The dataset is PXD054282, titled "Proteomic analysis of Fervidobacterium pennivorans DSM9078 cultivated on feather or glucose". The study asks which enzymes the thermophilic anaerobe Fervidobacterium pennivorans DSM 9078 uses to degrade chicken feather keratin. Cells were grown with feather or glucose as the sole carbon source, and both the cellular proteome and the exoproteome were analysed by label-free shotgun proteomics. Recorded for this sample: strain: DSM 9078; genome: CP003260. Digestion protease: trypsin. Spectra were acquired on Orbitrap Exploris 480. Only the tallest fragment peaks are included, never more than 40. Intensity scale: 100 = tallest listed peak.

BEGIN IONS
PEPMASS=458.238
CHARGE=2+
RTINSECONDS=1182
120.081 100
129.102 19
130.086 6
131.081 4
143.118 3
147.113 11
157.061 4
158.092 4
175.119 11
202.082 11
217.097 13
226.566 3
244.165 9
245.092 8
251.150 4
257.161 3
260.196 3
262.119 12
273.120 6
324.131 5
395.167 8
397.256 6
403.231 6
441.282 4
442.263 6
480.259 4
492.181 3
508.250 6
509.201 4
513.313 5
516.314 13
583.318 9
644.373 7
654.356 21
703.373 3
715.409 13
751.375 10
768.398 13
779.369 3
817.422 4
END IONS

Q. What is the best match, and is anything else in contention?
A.
1. FNAGEHIK (confident, 99%)

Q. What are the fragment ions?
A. 120.081 is immonium F, 129.102 is y1-H2O, 130.086 is y1-NH3, 147.113 is y1, 245.092 is b2-NH3, 251.150 is HI internal, 260.196 is y2, 262.119 is b2, 324.131 is GEH internal, 395.167 is AGEH internal, 397.256 is y3, 583.318 is y5, 654.356 is y6, 751.375 is y7-NH3, 768.398 is y7